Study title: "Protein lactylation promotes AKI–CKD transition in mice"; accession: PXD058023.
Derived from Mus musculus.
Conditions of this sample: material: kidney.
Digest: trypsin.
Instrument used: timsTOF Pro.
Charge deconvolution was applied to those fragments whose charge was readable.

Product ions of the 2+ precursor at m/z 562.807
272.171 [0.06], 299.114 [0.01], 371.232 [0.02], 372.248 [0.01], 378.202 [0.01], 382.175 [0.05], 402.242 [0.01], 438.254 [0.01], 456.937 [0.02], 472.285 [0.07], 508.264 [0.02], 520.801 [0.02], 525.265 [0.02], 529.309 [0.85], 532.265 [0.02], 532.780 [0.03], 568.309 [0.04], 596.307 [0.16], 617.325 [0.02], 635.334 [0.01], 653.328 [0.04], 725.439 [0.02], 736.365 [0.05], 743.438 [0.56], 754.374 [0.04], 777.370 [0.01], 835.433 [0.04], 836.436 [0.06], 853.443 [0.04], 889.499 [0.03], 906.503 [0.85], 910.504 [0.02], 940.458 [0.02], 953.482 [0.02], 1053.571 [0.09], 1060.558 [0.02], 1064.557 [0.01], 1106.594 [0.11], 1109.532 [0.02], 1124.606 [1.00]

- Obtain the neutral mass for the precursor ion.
  With 1.00728 as the proton mass, (m/z − 1.00728) × 2 = 1123.599 Da.

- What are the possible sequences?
  AFYK(hib)GTVPR
Confidence in the match: 90%

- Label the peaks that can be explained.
  272.171 y(2), 472.285 y(4), 529.309 y(5), 743.438 y(6), 906.503 y(7), 1053.571 y(8), 382.175 b(3), 596.307 b(4), 653.328 b(5), 754.374 b(6), 853.443 b(7), 736.365 b(6)-H2O, 835.433 b(7)-H2O, 568.309 a(4), 1124.606 p, 378.202 YK(hib) internal

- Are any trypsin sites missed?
  No site was missed.

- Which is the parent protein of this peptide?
  Tricarboxylate transport protein, mitochondrial (Slc25a1, Q8JZU2), residues 274 to 282.

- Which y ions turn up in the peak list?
  y2, y4, y5, y6, y7 and y8.